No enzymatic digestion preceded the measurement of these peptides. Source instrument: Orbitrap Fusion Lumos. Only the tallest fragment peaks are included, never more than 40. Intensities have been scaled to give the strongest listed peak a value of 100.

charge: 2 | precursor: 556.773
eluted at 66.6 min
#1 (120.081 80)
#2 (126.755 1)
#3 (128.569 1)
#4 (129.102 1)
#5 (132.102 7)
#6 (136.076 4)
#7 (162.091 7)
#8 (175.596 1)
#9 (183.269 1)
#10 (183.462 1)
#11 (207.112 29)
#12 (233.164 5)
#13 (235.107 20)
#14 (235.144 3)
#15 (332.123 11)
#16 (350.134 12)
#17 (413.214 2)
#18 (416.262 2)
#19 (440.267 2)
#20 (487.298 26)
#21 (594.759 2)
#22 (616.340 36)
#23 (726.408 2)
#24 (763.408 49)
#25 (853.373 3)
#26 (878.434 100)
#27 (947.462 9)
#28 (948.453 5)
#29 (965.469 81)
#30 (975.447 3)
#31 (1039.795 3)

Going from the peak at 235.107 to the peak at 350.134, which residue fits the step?
The peaks are 115.027 apart, matching aspartate (D) with residue mass 115.027.

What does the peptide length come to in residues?
Length: 9 residues.

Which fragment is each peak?
y7	878.434
y8	965.469
imm F	120.081
y6	763.408
y5	616.340
a2	207.112
y4	487.298
b2	235.107
b3	350.134
b3-H2O	332.123
y8-H2O	947.462
y1	132.102
y3	416.262

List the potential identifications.
1. FSDFEARQL - 0.99

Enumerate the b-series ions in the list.
b2 and b3.

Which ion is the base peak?
m/z: 878.434 | Ion: y7 | Description: the last 7 residues (DFEARQL), charge 1+